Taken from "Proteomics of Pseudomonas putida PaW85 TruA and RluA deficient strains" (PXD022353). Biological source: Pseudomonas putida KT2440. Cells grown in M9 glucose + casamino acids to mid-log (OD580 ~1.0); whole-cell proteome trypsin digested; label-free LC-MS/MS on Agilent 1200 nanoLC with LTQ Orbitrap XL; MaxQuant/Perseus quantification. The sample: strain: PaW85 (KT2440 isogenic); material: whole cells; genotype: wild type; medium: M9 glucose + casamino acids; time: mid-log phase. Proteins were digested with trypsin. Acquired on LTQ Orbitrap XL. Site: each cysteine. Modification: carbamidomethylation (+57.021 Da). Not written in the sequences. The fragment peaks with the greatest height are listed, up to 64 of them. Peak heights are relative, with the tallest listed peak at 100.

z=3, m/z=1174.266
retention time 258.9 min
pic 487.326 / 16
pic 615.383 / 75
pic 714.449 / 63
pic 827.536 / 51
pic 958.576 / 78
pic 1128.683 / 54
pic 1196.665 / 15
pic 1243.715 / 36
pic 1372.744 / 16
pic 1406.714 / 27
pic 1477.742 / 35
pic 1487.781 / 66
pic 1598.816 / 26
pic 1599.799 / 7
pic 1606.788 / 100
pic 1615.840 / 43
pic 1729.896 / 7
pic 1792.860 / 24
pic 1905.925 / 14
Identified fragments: 1606.788 = b15; 958.576 = y8; 615.383 = y5; 1487.781 = y13; 714.449 = y6; 1128.683 = y10; 827.536 = y7; 1615.840 = y14; 1243.715 = y11; 1477.742 = b14; 1406.714 = b13; 1598.816 = y14-NH3; 1792.860 = b16; 1372.744 = y12; 487.326 = y4
Ranked matches: {"LVCAADALHIDNLAEWLQDEDGLMLVQQLVK": 0.75, "LVCAADALHIENLADWLQDEDGLMLVQQLVK": 0.15}
Measured neutral mass: 3519.776 Da